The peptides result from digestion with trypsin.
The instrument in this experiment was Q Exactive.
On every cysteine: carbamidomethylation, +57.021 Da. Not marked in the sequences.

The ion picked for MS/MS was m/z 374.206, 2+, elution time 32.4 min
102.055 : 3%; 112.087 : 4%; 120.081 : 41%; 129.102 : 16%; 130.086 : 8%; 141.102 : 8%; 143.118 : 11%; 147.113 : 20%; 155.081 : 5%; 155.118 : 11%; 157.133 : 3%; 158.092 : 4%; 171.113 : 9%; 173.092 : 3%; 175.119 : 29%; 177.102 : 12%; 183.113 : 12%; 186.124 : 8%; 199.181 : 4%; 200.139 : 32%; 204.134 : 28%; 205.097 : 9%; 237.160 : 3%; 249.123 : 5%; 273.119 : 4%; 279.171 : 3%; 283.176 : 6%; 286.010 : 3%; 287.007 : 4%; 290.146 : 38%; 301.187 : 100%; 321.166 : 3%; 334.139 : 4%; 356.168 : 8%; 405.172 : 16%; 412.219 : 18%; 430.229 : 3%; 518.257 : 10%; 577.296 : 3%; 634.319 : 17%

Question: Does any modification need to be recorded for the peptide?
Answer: None to report.

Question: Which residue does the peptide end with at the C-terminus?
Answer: Lysine, K.

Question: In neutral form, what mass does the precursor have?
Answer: 746.397 Da, found by subtracting 1.00728 from the m/z and multiplying the difference by 2.

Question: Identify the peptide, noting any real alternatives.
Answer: LGFEPGK
Chance of being right: 0.99
Competing matches: n/a

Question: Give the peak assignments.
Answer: 102.055 is imm(E), 120.081 is imm(F), 129.102 is y1-H2O, 130.086 is y1-NH3, 143.118 is a2, 147.113 is y1, 155.081 is int. PG, 171.113 is b2, 177.102 is int. GF-CO, 186.124 is y2-H2O, 204.134 is y2, 205.097 is int. GF, 283.176 is y3-H2O, 301.187 is y3, 334.139 is int. GFE, 412.219 is y4-H2O, 430.229 is y4, 577.296 is y5, 634.319 is y6

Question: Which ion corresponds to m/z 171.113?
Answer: m/z 171.113 is assigned as b2, that is, the first 2 residues (LG), charge 1+.

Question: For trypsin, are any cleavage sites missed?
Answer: The peptide contains none.

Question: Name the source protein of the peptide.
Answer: ANL05 (anL05, Q8KUW8), residues 271 to 277; it is shared, with other genes numbering 1.